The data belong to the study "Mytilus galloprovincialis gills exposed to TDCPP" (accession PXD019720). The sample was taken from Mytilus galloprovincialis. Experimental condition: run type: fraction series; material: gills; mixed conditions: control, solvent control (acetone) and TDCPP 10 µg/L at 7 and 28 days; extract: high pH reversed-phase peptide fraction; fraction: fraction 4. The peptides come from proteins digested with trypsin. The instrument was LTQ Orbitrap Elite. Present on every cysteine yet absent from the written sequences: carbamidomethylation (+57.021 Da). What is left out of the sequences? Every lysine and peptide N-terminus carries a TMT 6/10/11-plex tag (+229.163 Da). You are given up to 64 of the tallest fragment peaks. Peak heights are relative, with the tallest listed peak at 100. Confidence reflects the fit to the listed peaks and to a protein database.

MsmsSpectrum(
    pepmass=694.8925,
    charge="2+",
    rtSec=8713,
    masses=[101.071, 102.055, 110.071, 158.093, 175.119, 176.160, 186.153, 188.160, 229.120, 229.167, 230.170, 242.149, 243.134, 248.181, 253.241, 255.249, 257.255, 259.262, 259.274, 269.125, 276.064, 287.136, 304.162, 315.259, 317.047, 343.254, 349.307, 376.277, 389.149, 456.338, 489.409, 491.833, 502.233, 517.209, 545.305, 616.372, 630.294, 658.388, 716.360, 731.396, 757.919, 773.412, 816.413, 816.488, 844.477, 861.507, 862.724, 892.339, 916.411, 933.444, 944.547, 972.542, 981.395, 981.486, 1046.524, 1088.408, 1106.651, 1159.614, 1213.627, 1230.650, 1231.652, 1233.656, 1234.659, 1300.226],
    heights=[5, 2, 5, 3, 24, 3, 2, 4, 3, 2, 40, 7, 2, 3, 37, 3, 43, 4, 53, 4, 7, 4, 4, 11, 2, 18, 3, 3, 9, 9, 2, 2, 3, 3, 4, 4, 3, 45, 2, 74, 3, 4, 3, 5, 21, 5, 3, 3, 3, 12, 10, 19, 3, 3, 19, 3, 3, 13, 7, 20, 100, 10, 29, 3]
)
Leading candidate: LLCDLQIER
Posterior probability: 99%
Mods: only the fixed ones
Monoisotopic mass: 1387.7696 Da
Error: +0.6 ppm
Intensity explained: 46%
Cleavages seen: 8 of 8
Order not fixed by the main ion series: none
Peak annotations:
mz,ion
101.071,Q immonium
102.055,E immonium
158.093,y1-NH3
175.119,y1
230.170,cleaved tag
287.136,y2-NH3
304.162,y2
315.259,a1
343.254,b1
389.149,int. LCD
456.338,b2
502.233,int. LCDL
517.209,int. CDLQ
545.305,y4
616.372,b3
658.388,y5
731.396,b4
773.412,y6
816.488,a5
844.477,b5
916.411,y7-NH3
933.444,y7
944.547,a6
972.542,b6
1046.524,y8